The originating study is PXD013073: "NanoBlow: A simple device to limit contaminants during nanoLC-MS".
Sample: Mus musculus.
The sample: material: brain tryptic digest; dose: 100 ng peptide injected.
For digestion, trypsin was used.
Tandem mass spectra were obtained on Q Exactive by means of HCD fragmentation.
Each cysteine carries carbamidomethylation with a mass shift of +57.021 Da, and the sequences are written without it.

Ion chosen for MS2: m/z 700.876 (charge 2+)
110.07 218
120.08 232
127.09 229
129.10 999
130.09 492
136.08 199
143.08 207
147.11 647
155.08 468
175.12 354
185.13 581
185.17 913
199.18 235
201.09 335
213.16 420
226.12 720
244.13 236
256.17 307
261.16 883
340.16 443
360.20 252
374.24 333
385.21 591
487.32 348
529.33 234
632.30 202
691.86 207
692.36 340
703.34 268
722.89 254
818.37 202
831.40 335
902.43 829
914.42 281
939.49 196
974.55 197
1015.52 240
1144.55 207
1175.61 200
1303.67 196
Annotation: 147.11 = y1 +K, 261.16 = y2 +N, 374.24 = y3 +L, 487.32 = y4 +L, 974.55 = y9, 1303.67 = y13, 155.08 = b2 +PG, 226.12 = b3 +A, 340.16 = b4 +N, 914.42 = b10, 129.10 = y1-H2O, 130.09 = y1-NH3, 244.13 = y2-NH3, 127.09 = a2, 691.86 = p-H2O++, 692.36 = p-NH3++, 185.17 = internal-VL-CO, 213.16 = internal-VL
Call: PGANSTTDAVLLNK
ID confidence: firm
Close rivals: none
Molecular formula: C59H101N17O22
Backbone bonds with an ion: 9 of 13
Neutral mass: 1399.737 Da
Residues the ladder does not order: T6-V10